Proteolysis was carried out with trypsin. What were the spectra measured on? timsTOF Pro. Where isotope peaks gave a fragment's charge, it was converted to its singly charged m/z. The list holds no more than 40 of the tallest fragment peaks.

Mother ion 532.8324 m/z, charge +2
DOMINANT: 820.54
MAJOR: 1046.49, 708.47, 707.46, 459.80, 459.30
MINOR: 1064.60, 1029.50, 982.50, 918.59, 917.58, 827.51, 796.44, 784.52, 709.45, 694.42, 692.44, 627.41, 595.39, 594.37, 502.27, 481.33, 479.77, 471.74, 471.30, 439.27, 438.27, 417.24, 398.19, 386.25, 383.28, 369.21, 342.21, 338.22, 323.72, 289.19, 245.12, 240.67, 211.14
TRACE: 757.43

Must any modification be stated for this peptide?
No modifications to list.

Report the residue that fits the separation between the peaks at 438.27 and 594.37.
The spacing comes out at 156.10. That corresponds to arginine (R), residue mass 156.10.

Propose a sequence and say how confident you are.
* FPLLRPPPK [99%]

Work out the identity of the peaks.
820.54: y7 | 459.80: y8^2 13C | 459.30: y8^2 | 707.46: y6 | 594.37: y5 | 918.59: y8 13C | 383.28: int LLR | 917.58: y8 | 627.41: b5 | 471.30: b4 | 245.12: b2 | 438.27: y4

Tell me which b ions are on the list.
b2, b4 and b5.

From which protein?
Isoleucine--tRNA ligase, mitochondrial (Iars2, Q8BIJ6), residues 273 to 281.

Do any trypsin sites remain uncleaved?
Missed sites: 0.

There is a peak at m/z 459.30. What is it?
m/z 459.30 = y8^2; the last 8 residues (PLLRPPPK), charge 2+.